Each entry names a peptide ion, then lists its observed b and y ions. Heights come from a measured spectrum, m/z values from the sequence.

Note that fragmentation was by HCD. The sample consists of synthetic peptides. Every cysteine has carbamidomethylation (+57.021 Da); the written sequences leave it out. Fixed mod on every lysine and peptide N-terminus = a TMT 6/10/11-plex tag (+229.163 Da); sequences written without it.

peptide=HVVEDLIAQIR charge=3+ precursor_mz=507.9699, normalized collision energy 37
BEGIN PEAKS
175.119; 20 y1
184.118; 5 b1++
233.652; 13 b2++
283.187; 17 b3++
288.203; 8 y2
300.695; 2 y5++
347.708; 12 b4++
367.229; 82 b1
405.221; 67 b5++
416.262; 16 y3
461.763; 1 b6++
466.298; 83 b2
487.299; 100 y4
565.366; 23 b3
600.383; 67 y5
694.409; 8 b4
713.467; 22 y6
809.435; 69 b5
828.494; 26 y7
922.520; 13 b6
957.536; 27 y8
1056.605; 3 y9
END PEAKS

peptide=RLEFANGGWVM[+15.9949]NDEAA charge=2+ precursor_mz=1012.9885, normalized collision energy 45
BEGIN PEAKS
161.092; 11 y2
386.271; 68 b1
499.355; 8 b2
537.798; 100 b8++
628.398; 49 b3
630.838; 35 b9++
680.372; 7 b10++
775.466; 20 b4
846.503; 22 b5
960.546; 20 b6
1017.568; 19 b7
1074.589; 87 b8
1260.669; 13 b9
END PEAKS

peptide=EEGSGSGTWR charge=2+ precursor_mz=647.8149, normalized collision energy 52
BEGIN PEAKS
175.119; 100 y1
359.213; 52 b1
361.198; 18 y2
462.246; 3 y3
488.255; 30 b2
519.267; 6 y4
545.277; 24 b3
606.299; 3 y5
632.309; 21 b4
663.321; 4 y6
689.330; 21 b5
776.362; 12 b6
807.374; 9 y8
833.384; 14 b7
936.417; 2 y9
END PEAKS

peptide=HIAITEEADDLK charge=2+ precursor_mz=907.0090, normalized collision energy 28
BEGIN PEAKS
367.229; 89 b1
376.276; 38 y1
480.313; 74 b2
489.360; 100 y2
551.350; 57 b3
604.387; 45 y3
664.434; 59 b4
790.451; 39 y5
919.493; 20 y6
1149.584; 57 y8
1209.631; 32 b9
1262.668; 22 y9
1324.658; 67 b10
1333.705; 67 y10
1446.789; 45 y11
END PEAKS

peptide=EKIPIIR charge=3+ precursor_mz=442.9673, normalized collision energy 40
BEGIN PEAKS
175.119; 100 y1
249.674; 1 y4++
288.203; 9 y2
358.739; 46 b2++
359.213; 7 b1
401.287; 55 y3
415.281; 76 b3++
463.807; 15 b4++
484.845; 6 y6++
498.340; 28 y4
520.349; 20 b5++
611.424; 7 y5
716.471; 4 b2
829.555; 3 b3
END PEAKS

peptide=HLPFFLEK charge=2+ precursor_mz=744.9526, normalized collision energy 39
BEGIN PEAKS
367.229; 100 b1
376.276; 31 y1
480.313; 49 b2
505.318; 14 y2
618.402; 11 y3
724.434; 3 b4
765.471; 10 y4
871.503; 2 b5
912.539; 5 y5
984.587; 1 b6
1009.592; 44 y6
1113.629; 1 b7
1122.676; 8 y7
END PEAKS